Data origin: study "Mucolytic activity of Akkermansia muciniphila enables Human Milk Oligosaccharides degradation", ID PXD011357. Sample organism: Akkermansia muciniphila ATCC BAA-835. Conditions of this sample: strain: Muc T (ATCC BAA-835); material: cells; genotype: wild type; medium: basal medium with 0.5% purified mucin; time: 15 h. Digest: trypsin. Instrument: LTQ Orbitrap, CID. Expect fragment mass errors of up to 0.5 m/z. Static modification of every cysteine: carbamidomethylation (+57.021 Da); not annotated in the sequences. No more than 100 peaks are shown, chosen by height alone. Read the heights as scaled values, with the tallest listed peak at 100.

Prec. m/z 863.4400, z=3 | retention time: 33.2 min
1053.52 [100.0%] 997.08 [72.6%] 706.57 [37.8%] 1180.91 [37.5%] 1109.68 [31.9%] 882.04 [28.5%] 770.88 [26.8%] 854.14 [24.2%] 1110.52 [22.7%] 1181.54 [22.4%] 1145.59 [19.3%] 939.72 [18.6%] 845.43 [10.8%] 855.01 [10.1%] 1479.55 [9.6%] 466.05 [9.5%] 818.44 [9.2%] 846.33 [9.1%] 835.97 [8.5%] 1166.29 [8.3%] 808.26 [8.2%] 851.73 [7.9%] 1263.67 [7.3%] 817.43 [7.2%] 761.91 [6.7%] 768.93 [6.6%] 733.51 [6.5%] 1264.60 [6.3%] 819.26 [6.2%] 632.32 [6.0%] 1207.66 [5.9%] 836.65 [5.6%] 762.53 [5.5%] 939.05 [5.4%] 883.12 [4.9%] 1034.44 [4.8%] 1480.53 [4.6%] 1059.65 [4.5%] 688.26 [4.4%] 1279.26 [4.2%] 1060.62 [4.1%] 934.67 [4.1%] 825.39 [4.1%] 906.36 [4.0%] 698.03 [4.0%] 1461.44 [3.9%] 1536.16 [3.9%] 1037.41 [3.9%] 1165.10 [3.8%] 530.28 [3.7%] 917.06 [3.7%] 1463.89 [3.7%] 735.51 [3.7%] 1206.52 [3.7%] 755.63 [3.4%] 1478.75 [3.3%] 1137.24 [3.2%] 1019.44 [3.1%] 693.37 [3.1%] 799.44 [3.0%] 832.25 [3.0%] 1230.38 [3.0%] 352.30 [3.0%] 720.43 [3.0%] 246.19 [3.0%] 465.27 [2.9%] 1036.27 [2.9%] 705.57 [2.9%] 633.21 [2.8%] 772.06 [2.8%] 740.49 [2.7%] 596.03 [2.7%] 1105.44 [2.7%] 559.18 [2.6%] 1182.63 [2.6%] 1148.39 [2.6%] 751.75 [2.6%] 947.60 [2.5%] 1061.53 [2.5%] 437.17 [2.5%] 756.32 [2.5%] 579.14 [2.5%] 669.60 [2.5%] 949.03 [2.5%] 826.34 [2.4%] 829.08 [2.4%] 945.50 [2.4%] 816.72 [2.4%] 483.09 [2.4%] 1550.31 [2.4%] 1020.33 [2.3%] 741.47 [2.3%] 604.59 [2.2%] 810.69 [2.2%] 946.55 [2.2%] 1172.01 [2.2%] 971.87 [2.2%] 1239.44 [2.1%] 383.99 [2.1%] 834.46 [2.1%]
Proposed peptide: QVAAILDDPEASDNDKSVALTM[Oxidation]LR 99%
Theoretical neutral mass: 2587.2799 Da
Share of listed intensity explained: 43%
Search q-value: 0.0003
Source protein: Fumarate hydratase class I (Amuc_2144, B2UPS4)
Protein's organism: Akkermansia muciniphila
Order taken from the database: Q1-V2, P9-A11, S12-D13, N14-L23
Fragment assignments:
ion	m/z
y11	1263.67
y13(2+) +SD	733.51
y16(2+) +PEA	882.04
y17(2+) +D	939.72
y18(2+) +D	997.08
y19(2+) +L	1053.52
y20(2+) +I	1109.68
y21(2+) +A	1145.59
y22(2+) +A	1180.91
b23(2+)	1207.66
b5-H2O	465.27
b7-H2O	693.37
b8-H2O	808.26
y11 iso1	1264.60